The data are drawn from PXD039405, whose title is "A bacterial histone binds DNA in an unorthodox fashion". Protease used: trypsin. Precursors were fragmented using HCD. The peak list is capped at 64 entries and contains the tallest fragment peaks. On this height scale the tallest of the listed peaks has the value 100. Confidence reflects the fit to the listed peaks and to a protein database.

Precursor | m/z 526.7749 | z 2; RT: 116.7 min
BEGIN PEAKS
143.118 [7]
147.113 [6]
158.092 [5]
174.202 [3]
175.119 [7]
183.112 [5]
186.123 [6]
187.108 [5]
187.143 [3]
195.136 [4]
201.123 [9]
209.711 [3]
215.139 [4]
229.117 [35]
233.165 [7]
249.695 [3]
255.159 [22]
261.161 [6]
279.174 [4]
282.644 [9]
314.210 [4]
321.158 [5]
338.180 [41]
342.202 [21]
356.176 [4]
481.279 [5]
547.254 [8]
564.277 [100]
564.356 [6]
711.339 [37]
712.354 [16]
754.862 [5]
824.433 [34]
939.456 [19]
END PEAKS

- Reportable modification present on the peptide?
  No modification to report.

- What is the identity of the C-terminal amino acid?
  Arginine, R.

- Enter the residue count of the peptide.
  8 residues long.

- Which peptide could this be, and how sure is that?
  * LDLFPEYR (99%)

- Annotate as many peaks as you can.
  y1-NH3 at 158.092; y1 at 175.119; a2 at 201.123; b2 at 229.117; internal-LF-CO at 233.165; internal-LF at 261.161; y4 2+ at 282.644; a3 at 314.210; y2-NH3 at 321.158; y2 at 338.180; b3 at 342.202; y5 2+ at 356.176; y4-NH3 at 547.254; y4 at 564.277; y5 at 711.339; y6 at 824.433; y7 at 939.456